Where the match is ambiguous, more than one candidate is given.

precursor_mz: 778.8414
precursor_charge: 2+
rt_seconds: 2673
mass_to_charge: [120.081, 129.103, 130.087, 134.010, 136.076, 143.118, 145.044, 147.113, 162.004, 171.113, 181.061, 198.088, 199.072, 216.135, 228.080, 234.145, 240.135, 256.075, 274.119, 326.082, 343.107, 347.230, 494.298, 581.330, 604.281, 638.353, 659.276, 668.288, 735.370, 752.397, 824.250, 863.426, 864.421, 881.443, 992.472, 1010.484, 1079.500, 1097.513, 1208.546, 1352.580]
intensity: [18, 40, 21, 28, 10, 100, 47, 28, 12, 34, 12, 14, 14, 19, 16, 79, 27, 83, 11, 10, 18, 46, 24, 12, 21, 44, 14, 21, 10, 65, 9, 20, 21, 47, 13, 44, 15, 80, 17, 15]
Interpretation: GIC[+57.0215]QSEENGSFLSK picked at isotope +1
Posterior probability: 0.50
Lower-ranked matches: GIC[+57.0215]Q[+0.9840]SEENGSFLSK (0.40)
Peak annotations for the leading candidate:
120.081: immonium F
129.103: y1-H2O
130.087: y1-NH3
143.118: a2
147.113: y1
171.113: b2
216.135: y2-H2O
234.145: y2
347.230: y3
494.298: y4
581.330: y5
604.281: y11-H2O(2+)
638.353: y6
735.370: y7-NH3
752.397: y7
863.426: y8-H2O
881.443: y8
992.472: y9-H2O
1010.484: y9
1079.500: y10-H2O
1097.513: y10
1208.546: y11-NH3

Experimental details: The sample was taken from Homo sapiens. The proteins were cleaved with trypsin. Precursors were fragmented using HCD.